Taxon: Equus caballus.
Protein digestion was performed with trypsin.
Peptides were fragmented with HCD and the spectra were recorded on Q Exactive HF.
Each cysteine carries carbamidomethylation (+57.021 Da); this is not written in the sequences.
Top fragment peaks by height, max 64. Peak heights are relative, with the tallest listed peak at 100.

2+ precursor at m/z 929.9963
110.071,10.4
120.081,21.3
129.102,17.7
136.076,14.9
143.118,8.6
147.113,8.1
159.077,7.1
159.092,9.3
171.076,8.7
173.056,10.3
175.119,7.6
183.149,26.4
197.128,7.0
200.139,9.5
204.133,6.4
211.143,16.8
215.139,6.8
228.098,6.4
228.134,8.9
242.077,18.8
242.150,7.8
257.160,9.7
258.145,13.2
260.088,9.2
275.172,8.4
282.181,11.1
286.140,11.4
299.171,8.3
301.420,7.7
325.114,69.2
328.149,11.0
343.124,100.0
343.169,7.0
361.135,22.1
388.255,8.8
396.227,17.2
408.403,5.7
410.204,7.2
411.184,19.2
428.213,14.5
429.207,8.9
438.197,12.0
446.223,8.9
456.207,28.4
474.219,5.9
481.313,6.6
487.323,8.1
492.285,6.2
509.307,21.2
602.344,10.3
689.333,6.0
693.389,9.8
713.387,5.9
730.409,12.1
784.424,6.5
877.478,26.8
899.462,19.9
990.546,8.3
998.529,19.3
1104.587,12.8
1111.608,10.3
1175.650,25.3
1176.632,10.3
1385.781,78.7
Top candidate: DGSTIPIANIFQDVIQK, very high, 99%
Modified residues: none; Monoisotopic mass: 1857.9836 Da; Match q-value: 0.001; From protein: Carnosine dipeptidase 1 (CNDP1, A0A9L0SUP6); Residues: 463-479; Taxon: Equus caballus; Measured neutral mass: 1857.978 Da; Residues the ladder does not order: D1-G2, P6-I7, A8-I10, Q12-D13
Ion assignments:
ion	m/z
Imm-F	120.08
y1-H2O	129.10
y1	147.11
b2	173.06
int IP-CO	183.15
int TI-H2O	197.13
int NI-CO	200.14
int IP	211.14
int TI	215.14
int NI	228.13
b3-H2O	242.08
int IQ	242.15
y2-H2O	257.16
y2-NH3	258.15
b3	260.09
y2	275.17
int PIA	282.18
int IAN	299.17
b4-H2O	343.12
b4	361.14
y3	388.26
int PIAN	396.23
a5	446.22
b5-H2O	456.21
b5	474.22
y4	487.32
int PIANI	509.31
y12(2+)	693.39
y6-NH3	713.39
y6	730.41
y7	877.48
y10	1175.65
y12	1385.78